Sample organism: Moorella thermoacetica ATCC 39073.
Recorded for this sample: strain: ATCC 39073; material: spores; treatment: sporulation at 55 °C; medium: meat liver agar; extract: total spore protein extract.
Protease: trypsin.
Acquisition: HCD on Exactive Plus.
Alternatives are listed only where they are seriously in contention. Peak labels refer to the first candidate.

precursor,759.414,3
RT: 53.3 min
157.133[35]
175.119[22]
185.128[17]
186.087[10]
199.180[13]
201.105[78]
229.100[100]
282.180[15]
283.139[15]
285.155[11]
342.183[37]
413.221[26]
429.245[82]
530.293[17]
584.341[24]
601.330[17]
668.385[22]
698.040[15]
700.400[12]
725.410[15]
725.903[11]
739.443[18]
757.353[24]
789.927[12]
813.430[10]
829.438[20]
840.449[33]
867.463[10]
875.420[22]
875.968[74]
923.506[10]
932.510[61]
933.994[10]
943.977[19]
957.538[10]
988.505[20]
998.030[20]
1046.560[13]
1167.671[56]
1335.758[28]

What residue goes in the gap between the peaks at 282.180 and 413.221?
The match is methionine (M): gap 131.041, residue mass 131.040.

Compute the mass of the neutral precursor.
Subtract 1.00728 from the m/z and multiply the result by 3: 2275.220 Da.

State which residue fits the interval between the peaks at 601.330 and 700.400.
The difference is 99.070, which corresponds to valine (V), residue mass 99.068.

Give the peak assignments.
429.245: y4
530.293: y5
601.330: y6
700.400: y7
829.438: y8
957.538: y9
1167.671: y11
584.341: y11^2
1335.758: y13
668.385: y13^2
725.410: y14^2
789.927: y15^2
840.449: y16^2
875.968: y17^2
932.510: y18^2
998.030: y19^2
1046.560: y20^2
698.040: y20^3
185.128: b2
282.180: b3
413.221: b4
867.463: y17-NH3^2
923.506: y18-H2O^2
157.133: a2
186.087: internal GQ
201.105: internal PM-CO
229.100: internal PM
283.139: internal NPA
342.183: internal LPM

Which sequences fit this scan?
1. ALPMIATENPAPLKEVATPGQK	confident, 99%